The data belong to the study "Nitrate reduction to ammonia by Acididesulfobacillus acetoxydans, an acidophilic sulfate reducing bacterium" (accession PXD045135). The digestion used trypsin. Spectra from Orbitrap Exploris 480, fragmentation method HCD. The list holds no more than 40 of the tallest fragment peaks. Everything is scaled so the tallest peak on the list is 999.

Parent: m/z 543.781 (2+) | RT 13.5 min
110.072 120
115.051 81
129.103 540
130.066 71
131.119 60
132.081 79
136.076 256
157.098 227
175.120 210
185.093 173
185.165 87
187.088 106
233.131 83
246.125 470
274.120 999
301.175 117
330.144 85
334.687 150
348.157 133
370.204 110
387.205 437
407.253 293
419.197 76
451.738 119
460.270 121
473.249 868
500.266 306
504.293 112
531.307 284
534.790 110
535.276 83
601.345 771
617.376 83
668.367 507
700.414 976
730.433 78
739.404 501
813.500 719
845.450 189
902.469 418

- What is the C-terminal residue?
  It is arginine (R).

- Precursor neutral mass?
  A neutral mass of 1085.547 Da follows from (m/z − 1.00728) × 2.

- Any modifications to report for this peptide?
  No, none to report.

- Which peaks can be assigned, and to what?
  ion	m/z
imm. H	110.072
imm. Y	136.076
a2+	157.098
y1+	175.120
b2+	185.093
b3-H2O+	330.144
y5++	334.687
b3+	348.157
y6++	370.204
b4+	419.197
y7++	451.738
y3+	460.270
y8++	500.266
y4+	531.307
y5+	668.367
y6+	739.404
y7+	902.469

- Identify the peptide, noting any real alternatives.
  1) SPYAHAWVR [high]

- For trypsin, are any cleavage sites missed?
  The peptide contains none.

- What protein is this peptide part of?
  Aldehyde oxidase and xanthine dehydrogenase, a/b hammerhead domain protein (DEACI_0301, A0A8S0W9Z3), residues 42 to 50 (not unique: other genes encoding it, 1).

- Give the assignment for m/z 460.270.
  Ion y3+ is the peak at m/z 460.270: the last 3 residues (WVR), charge 1+.

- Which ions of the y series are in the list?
  y1, y3, y4, y5, y6, y7 and y8.